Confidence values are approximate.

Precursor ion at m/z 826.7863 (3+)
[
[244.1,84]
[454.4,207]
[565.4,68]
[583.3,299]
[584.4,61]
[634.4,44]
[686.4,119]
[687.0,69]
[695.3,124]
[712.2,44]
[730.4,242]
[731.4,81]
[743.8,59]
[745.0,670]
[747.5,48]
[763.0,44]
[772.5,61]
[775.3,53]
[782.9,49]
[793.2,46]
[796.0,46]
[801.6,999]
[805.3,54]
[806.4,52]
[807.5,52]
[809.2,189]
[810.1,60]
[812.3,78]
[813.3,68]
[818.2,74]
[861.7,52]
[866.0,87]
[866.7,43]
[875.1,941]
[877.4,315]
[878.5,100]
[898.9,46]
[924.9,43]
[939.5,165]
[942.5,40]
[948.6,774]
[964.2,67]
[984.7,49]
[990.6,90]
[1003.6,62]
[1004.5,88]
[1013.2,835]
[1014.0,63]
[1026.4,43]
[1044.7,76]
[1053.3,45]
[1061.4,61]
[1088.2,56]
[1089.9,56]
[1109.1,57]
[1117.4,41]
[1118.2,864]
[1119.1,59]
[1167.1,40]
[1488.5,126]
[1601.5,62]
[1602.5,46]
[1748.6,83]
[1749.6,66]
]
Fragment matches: 801.6 b15++; 875.1 b16++; 1118.2 b20++; 1013.2 b18++; 948.6 b17++; 745.0 b14++; 877.4 y7; 583.3 y5; 730.4 y6; 454.4 y4; 939.5 b17-H2O++; 1488.5 b14; 695.3 b13++; 686.4 b13-H2O++; 878.5 y7 isotope; 990.6 y8; 866.0 b16-H2O++; 244.1 y2; 731.4 y6 isotope; 565.4 y5-H2O; 584.4 y5 isotope; 1109.1 b20-H2O++; 796.0 y14++
Shortlist:
  TIAQVLDM[Oxidation]TVETAVLFFEPIPK (probable)
Error: +9.8 ppm | Cleavages seen: 8 of 21 | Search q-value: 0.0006 | Residues the ladder does not order: T1-M8, T9-A13, P19-I20, P21-K22

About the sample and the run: Species in the dataset: Bathymodiolus thermophilus and Bathymodiolus azoricus. The sample: material: gill tissue. The proteins underwent trypsin digestion. The fragment scans are low resolution (about ±0.5 m/z).